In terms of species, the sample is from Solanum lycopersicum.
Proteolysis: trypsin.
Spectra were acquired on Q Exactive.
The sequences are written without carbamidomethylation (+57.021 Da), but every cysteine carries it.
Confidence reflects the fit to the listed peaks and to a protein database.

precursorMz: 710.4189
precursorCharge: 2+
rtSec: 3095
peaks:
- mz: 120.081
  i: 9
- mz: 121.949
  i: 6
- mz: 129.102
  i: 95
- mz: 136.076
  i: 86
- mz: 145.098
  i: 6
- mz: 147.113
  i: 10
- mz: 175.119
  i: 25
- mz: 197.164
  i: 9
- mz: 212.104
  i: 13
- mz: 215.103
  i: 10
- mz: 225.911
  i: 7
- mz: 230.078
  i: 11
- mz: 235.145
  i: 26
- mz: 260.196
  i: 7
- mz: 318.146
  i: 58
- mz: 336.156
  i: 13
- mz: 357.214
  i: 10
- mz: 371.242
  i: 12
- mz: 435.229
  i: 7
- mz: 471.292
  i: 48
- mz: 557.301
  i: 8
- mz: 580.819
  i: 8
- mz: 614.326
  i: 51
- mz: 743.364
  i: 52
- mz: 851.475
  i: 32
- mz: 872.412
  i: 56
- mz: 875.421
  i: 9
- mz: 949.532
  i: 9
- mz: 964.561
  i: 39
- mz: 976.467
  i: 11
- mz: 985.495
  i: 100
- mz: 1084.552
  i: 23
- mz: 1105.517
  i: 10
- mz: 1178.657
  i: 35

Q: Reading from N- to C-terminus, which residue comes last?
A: K, lysine.

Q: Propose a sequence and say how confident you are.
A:
1) KLDVLAATHPNLK | secure, 99%

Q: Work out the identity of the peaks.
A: 129.102: y1-H2O; 147.113: y1; 260.196: y2; 357.214: b3; 471.292: y4; 580.819: b11²⁺; 851.475: y8; 949.532: b9; 964.561: y9; 1178.657: y11

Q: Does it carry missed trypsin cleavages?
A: 1, on the C-terminal side of K1.

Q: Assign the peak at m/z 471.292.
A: The signal at m/z 471.292 corresponds to y4, namely the last 4 residues (PNLK), charge 1+.

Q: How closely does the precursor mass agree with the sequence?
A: The computed m/z is 710.4196; the error is therefore -0.9 ppm.